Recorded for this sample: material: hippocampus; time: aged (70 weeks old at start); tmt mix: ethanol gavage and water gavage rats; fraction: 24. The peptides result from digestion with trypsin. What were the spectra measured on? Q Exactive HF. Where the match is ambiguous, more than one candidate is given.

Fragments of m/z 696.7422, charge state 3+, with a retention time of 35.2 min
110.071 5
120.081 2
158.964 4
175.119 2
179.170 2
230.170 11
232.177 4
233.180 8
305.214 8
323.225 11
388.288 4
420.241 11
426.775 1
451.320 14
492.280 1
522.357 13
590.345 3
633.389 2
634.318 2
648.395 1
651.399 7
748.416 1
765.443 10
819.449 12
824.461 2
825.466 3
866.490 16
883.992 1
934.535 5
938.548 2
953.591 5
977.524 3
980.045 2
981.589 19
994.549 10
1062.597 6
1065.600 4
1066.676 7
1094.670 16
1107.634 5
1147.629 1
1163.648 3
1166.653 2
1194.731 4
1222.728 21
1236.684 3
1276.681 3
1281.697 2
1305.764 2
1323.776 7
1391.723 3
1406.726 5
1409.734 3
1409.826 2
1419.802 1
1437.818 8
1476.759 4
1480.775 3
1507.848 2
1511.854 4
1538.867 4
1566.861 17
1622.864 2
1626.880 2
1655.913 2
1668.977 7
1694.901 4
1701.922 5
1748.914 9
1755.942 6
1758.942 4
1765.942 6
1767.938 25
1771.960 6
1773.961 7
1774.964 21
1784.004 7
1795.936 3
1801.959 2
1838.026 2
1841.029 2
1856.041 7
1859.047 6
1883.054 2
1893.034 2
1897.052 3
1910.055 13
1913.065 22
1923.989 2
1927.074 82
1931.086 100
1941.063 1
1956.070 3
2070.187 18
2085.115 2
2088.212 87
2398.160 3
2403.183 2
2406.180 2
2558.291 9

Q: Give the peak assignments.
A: 451.320 is y1, 522.357 is y2, 651.399 is y3, 765.443 is y4, 866.490 is y5, 994.549 is y6, 1107.634 is y7, 1236.684 is y8, 1668.977 is y9, 420.241 is b1, 426.775 is b2(2+), 981.589 is b3, 1094.670 is b4, 1222.728 is b5, 1323.776 is b6, 1437.818 is b7, 1566.861 is b8, 819.449 is b9(2+), 633.389 is y3-H2O, 748.416 is y4-NH3, 977.524 is y6-NH3, 1305.764 is b6-H2O, 1419.802 is b7-H2O, 953.591 is a3, 1066.676 is a4, 1194.731 is a5, 1409.826 is a7, 1538.867 is a8, 2088.212 is precursor, 305.214 is whole tag

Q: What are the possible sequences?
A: [TMTpro]-DK[TMTpro]EIQTNEAK[TMTpro]
Est. probability: 99%

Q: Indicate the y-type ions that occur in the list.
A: y1, y2, y3, y4, y5, y6, y7, y8 and y9.

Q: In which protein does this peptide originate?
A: Autophagy-related protein 16-1 (Atg16l1, A0A0G2K9U6), residues 121 to 130 (other genes whose proteins hold it: 1).